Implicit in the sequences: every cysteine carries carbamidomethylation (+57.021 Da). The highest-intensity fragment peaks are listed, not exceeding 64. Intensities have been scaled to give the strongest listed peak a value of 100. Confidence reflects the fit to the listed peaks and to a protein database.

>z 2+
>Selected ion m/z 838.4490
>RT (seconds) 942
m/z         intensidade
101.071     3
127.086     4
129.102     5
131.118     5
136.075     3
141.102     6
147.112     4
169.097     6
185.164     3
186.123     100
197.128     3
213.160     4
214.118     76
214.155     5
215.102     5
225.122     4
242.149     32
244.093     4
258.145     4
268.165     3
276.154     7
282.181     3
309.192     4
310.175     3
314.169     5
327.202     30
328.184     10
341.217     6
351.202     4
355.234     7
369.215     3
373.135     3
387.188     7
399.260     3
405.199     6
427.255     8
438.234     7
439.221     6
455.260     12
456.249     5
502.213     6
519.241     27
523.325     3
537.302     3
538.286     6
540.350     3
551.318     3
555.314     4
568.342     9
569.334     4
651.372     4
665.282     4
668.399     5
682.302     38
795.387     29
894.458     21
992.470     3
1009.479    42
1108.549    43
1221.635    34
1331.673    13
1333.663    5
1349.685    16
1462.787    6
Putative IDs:
  NVIQLVDVLYNEEK	99%
Modifications: none
Elemental formula: C75H122N18O25
Theoretical neutral mass: 1674.8829 Da
Precursor mass error: +0.4 ppm
Cleavages seen: 12 of 13
Annotation: 186.123 [a2]; 214.118 [b2]; 1108.549 [y9]; 1009.479 [y8]; 682.302 [y5]; 1221.635 [y10]; 242.149 [internal IQ]; 327.202 [b3]; 795.387 [y6]; 519.241 [y4]; 894.458 [y7]; 1349.685 [y11]; 1331.673 [y11-H2O]; 455.260 [b4]; 328.184 [internal LVD]; 568.342 [b5]; 427.255 [internal LVDV]; 438.234 [b4-NH3]; 355.234 [internal IQL]; 276.154 [y2]; 387.188 [y3-H2O]; 502.213 [y4-NH3]; 439.221 [y7-NH3²⁺]; 1462.787 [y12]; 341.217 [internal VIQ]; 405.199 [y3]; 314.169 [internal VDV]; 215.102 [internal VD]; 129.102 [y1-H2O]; 214.155 [internal IQ-CO]; 147.112 [y1]; 213.160 [internal VI]; 309.192 [b3-H2O]; 244.093 [internal NE]; 258.145 [y2-H2O]; 665.282 [y5-NH3]; 540.350 [a5]; 373.135 [internal NEE]; 185.164 [internal VI-CO]; 136.075 [Y immonium]; 101.071 [Q immonium]; 551.318 [b5-NH3]; 310.175 [b3-NH3]

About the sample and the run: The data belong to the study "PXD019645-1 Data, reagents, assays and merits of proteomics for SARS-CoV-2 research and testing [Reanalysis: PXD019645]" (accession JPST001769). Enzyme used for proteolysis: trypsin. Instrument = Orbitrap Fusion Lumos.